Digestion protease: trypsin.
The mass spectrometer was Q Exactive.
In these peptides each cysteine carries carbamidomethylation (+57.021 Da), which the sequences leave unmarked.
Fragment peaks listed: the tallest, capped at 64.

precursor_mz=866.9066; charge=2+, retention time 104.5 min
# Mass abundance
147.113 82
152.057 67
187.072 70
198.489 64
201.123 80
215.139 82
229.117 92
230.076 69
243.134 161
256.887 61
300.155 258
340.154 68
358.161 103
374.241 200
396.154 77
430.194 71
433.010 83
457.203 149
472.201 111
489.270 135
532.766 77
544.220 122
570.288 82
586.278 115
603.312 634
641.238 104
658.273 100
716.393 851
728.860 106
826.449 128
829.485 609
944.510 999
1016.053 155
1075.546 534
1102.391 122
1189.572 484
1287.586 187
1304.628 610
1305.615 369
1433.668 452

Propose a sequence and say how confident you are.
  ADLEDNMDILNDNLK | 99%

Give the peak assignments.
| m/z | ion |
|---|---|
| 147.113 | y1 |
| 187.072 | b2 |
| 201.123 | DL-CO internal |
| 215.139 | LE-CO internal |
| 229.117 | DL internal |
| 230.076 | DN internal |
| 243.134 | LE internal |
| 300.155 | b3 |
| 340.154 | DLE-H2O internal |
| 358.161 | DLE internal |
| 374.241 | y3 |
| 457.203 | LNDN internal |
| 472.201 | LEDN internal |
| 489.270 | y4 |
| 544.220 | b5 |
| 586.278 | y5-NH3 |
| 603.312 | y5 |
| 641.238 | b6-NH3 |
| 658.273 | b6 |
| 716.393 | y6 |
| 829.485 | y7 |
| 944.510 | y8 |
| 1075.546 | y9 |
| 1189.572 | y10 |
| 1287.586 | y11-NH3 |
| 1304.628 | y11 |
| 1433.668 | y12 |

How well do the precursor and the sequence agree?
The theoretical m/z is 866.9065, which gives an error of +0.1 ppm.